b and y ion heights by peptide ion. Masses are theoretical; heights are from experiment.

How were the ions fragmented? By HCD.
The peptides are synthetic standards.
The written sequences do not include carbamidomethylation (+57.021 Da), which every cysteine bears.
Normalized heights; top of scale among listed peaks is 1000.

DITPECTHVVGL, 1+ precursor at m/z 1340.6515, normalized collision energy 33
229.118=30 b2
330.166=50 b3
524.319=260 y5
556.261=40 b5
625.367=80 y6
716.292=50 b6
785.397=80 y7
817.340=160 b7
954.399=1000 b8
1011.493=260 y9
1053.467=810 b9
1112.541=60 y10
1152.535=390 b10
1209.557=80 b11
1225.625=20 y11

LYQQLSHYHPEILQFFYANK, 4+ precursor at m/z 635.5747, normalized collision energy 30
147.113=150 y1
261.156=390 y2
277.155=160 b2
321.666=100 y5++
332.193=380 y3
395.200=40 y6++
405.213=40 b3
466.226=30 b11+++
495.256=910 y4
503.921=30 b12+++
533.272=40 b4
585.788=120 b9++
642.325=760 y5
685.361=190 y11++
698.836=950 b11++
755.378=1000 b12++
789.393=790 y6
809.402=100 y19+++
811.920=820 b13++
870.447=50 b7
875.949=680 b14++
917.452=170 y7
947.468=60 y15++
949.483=200 b15++
1033.510=50 b8
1170.569=260 b9

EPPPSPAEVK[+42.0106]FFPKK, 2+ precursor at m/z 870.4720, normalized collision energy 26
147.113=30 y1
227.103=60 b2
372.261=200 y3
519.329=60 y4
616.856=40 y10++
666.397=30 y5
708.898=30 y12++
757.424=1000 y13++
805.951=180 y14++
836.503=60 y6
935.571=50 y7
1064.614=50 y8
1232.704=260 y10
1319.736=30 y11
1416.789=130 y12
1513.841=140 y13

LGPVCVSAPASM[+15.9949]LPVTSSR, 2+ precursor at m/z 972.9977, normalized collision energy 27
175.119=30 y1
262.151=40 y2
268.166=70 b3
349.183=80 y3
367.234=110 b4
450.231=110 y4
527.265=130 b5
549.299=20 y5
581.300=50 y11++
626.333=250 b6
646.352=330 y6
713.365=70 b7
759.436=70 y7
784.402=290 b8
789.884=40 y15++
881.455=10 b9
887.945=170 y17++
906.471=40 y8
916.456=50 y18++
952.492=20 b10
993.503=70 y9
1039.524=10 b11
1064.541=30 y10
1161.593=1000 y11
1186.559=20 b12
1232.630=210 y12
1299.644=50 b13
1319.662=480 y13
1418.731=140 y14
1495.765=20 b15
1578.761=130 y15
1677.830=10 y16

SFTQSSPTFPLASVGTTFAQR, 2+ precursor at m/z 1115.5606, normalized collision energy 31
175.119=90 y1
235.108=150 b2
303.178=40 y2
336.155=80 b3
374.215=50 y3
464.214=50 b4
521.283=70 y4
551.246=60 b5
622.331=60 y5
624.341=40 y12++
638.278=30 b6
697.875=30 y13++
723.378=40 y6
735.331=10 b7
780.400=240 y7
796.925=40 y15++
836.378=10 b8
879.468=90 y8
966.500=240 y9
983.447=20 b9
1037.537=150 y10
1150.621=40 y11
1247.674=1000 y12
1394.743=130 y13
1495.790=60 y14
1592.843=550 y15
1679.875=100 y16
1766.907=80 y17

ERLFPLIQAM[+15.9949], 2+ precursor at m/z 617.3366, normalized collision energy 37
166.053=1000 y1
237.090=760 y2
286.151=110 b2
322.182=120 b5++
365.149=80 y3
378.724=20 b6++
399.235=80 b3
435.266=20 b7++
478.233=20 y4
546.303=470 b4
643.356=40 b5
688.370=40 y6
756.440=970 b6
869.524=560 b7
997.583=350 b8
1068.620=80 b9

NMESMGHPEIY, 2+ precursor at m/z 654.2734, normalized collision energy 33
182.081=680 y1
246.091=990 b2
295.165=360 y2
375.133=460 b3
424.208=30 y3
462.165=60 b4
521.261=1000 y4
650.227=20 b6
658.320=140 y5
715.341=250 y6
787.286=150 b7
846.381=190 y7
933.413=780 y8
1013.382=200 b9
1062.456=820 y9
1126.466=60 b10
1193.497=40 y10

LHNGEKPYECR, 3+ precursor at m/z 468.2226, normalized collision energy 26
251.150=460 b2
335.150=80 y2
362.658=410 y5++
365.193=50 b3
388.706=20 b7++
426.705=60 y6++
464.192=80 y3
519.737=120 y8++
534.759=20 b9++
551.257=100 b5
576.759=1000 y9++
627.255=120 y4
645.288=140 y10++
679.352=60 b6
724.308=470 y5
852.403=30 y6

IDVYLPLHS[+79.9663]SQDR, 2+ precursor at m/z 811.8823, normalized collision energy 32
175.119=250 y1
229.118=410 b2
290.146=30 y2
328.187=1000 b3
405.151=110 y6++
418.204=100 y3
461.693=20 y7++
491.250=430 b4
510.219=330 y8++
566.761=110 y9++
604.334=80 b5
648.293=30 y10++
672.235=50 y5
697.827=60 y11++
701.387=30 b6
809.294=120 y6
951.530=40 b8
1019.431=830 y8
1132.515=120 y9
1295.578=30 y10

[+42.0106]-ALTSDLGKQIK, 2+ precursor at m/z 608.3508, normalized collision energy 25
147.113=470 y1
227.139=640 b2
260.197=190 y2
328.187=680 b3
343.732=120 y6++
388.255=140 y3
401.245=80 y7++
444.761=240 y8++
495.285=810 y9++
535.298=270 b10++
551.827=740 y10++
573.372=470 y5
686.456=1000 y6
801.483=480 y7
888.515=840 y8
956.505=150 b9
989.563=610 y9
1069.589=280 b10